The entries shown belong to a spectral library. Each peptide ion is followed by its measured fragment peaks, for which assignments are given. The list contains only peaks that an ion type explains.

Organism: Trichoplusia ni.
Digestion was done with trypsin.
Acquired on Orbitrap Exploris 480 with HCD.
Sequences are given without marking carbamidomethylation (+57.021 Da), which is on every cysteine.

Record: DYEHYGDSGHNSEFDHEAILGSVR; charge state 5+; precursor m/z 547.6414
120.082	64	immonium F
136.077	294	immonium Y
175.120	200	y1
209.626	42	y4²⁺
249.100	107	internal EH-H2O
251.104	613	a2
266.168	45	y5²⁺
267.111	130	internal EH
274.190	71	y2
279.100	51	b2
361.222	170	y3
400.232	63	y4-H2O
418.243	999	y4
491.279	44	y9²⁺
531.328	390	y5
545.202	60	b4
581.222	71	b10²⁺
630.906	119	b16³⁺
644.412	127	y6
673.921	278	b17³⁺
697.601	194	b18³⁺
708.272	46	b5
715.449	223	y7
746.281	56	b13²⁺
787.389	66	y14²⁺
844.494	89	y8
868.822	41	b15-NH3²⁺
877.326	193	b15²⁺
Reliability: 0.99

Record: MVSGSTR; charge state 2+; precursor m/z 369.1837
158.093	40	y1-NH3
175.120	52	y1
203.122	751	a2
231.118	94	b2
259.142	34	y2-NH3
420.222	48	y4
489.244	39	y5-H2O
507.255	999	y5
606.322	202	y6
Reliability: 0.99

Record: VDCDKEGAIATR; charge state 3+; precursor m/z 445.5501
133.044	158	immonium C(cam)
158.094	164	y1-NH3
175.120	579	y1
187.109	202	a2
215.104	147	b2
276.068	210	internal DC
276.169	225	y2
347.206	578	y3
423.248	150	y8²⁺
460.289	269	y4
480.764	169	y9²⁺
560.778	531	y10²⁺
588.349	999	y6
618.293	919	y11²⁺
717.395	989	y7
845.490	157	y8
960.517	380	y9
Reliability: 0.99

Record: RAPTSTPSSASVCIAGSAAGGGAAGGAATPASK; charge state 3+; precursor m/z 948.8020
133.044	137	immonium C(cam)
228.147	67	b2
234.146	172	y2
246.129	90	internal CI-CO
256.131	83	internal PAS
274.124	60	internal CI
345.160	62	internal CIA
384.228	65	y4-H2O
402.237	999	y4
469.741	69	b10-H2O²⁺
503.286	222	y5
513.254	160	b11-H2O²⁺
522.263	73	b11²⁺
562.792	169	b12-H2O²⁺
574.323	108	y6
597.302	69	b6-NH3
614.331	358	b6
642.808	53	b13-H2O²⁺
643.312	56	b13-H2O²⁺ 13C
645.362	58	y7
651.814	206	b13²⁺
699.351	54	b14-H2O²⁺
702.383	128	y8
708.357	95	b14²⁺
708.857	117	b14²⁺ 13C
743.875	103	b15²⁺
759.406	370	y9
772.385	60	b16²⁺
798.414	83	b8
806.897	78	b17-H2O²⁺
815.904	55	b17²⁺
830.443	288	y10
842.411	62	b18-H2O²⁺
885.448	80	b9
901.481	106	y11
956.484	178	b10
958.501	176	y12
1015.523	240	y13
1025.507	127	b11-H2O
1043.517	171	b11
1072.545	627	y14
1114.595	87	a12
1125.570	49	b12-NH3
1142.587	363	b12
1143.585	627	y15
1214.616	128	y16
1301.647	81	y17
1302.625	251	b13
1358.675	208	y18
1387.711	97	a14
1415.705	157	b14
1429.712	144	y19
1486.740	178	b15
1543.775	87	b16
1702.835	83	y21
Reliability: 0.99

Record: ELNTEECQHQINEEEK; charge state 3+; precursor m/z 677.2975
129.103	190	y1-H2O
147.114	182	y1
215.140	999	a2
225.125	163	b2-H2O
258.147	155	y2-H2O
276.157	155	y2
513.751	168	y8²⁺
648.290	320	y5
713.316	218	y11-H2O²⁺
722.319	245	y11²⁺
761.367	151	y6
786.838	271	y12²⁺
837.365	237	y13²⁺
885.877	155	y14-NH3²⁺
889.433	155	y7
1026.498	193	y8
Reliability: 0.99

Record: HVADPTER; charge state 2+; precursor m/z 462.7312
175.120	208	y1
209.141	732	a2
237.136	397	b2
290.163	74	b3-H2O
395.206	38	a4
405.217	34	y3
423.202	108	b4
484.258	38	y4-H2O
502.265	999	y4
688.332	444	y6
787.399	297	y7
Reliability: 0.99